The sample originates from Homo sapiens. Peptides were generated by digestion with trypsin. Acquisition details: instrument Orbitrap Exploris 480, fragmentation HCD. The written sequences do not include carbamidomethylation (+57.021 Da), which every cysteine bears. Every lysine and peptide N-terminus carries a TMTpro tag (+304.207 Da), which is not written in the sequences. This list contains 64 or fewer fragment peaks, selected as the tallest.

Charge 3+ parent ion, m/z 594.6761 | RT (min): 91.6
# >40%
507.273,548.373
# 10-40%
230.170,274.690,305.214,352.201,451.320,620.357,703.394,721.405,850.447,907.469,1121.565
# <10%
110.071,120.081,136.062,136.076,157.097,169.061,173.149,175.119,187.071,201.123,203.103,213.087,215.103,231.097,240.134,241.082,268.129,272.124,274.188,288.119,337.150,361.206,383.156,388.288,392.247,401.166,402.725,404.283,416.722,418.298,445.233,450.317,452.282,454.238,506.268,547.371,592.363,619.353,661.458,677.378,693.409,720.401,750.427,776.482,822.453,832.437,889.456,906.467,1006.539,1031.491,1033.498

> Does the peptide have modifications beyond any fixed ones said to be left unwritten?
None.

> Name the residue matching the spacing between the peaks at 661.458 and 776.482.
Between the peaks lies a gap of 115.024, matching aspartate (D), for which the residue mass is 115.027.

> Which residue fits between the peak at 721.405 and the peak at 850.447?
A difference of 129.042 is observed; it matches glutamate (E), residue mass 129.043.

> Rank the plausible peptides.
SDITEGVDIPK
Probability correct: 99%

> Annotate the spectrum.
y2 = 548.373, b2 = 507.273, b3 = 620.357, y1 = 451.320, b6 = 907.469, y2^2 = 274.690, b4 = 721.405, b4-H2O = 703.394, b8 = 1121.565, b5 = 850.447, cleaved tag = 305.214, int. GV = 157.097, int. GVD = 272.124, int. TE = 231.097, a3 = 592.363, b1 = 392.247, int. TE-H2O = 213.087, int. EG = 187.071, a5 = 822.453, y4 = 776.482, int. TEG = 288.119, b7 = 1006.539, b5-H2O = 832.437, y3 = 661.458, int. EGVD = 401.166, a4 = 693.409, int. VD = 215.103, b6-H2O = 889.456, int. TE-CO = 203.103, int. EG-H2O = 169.061

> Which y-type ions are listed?
y1, y2, y3 and y4.

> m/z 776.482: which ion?
m/z: 776.482 | Ion: y4 | Description: the last 4 residues (DIPK), charge 1+

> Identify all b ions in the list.
b1, b2, b3, b4, b5, b6, b7 and b8.

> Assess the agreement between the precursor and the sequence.
A theoretical m/z of 594.6762 puts the error at -0.2 ppm.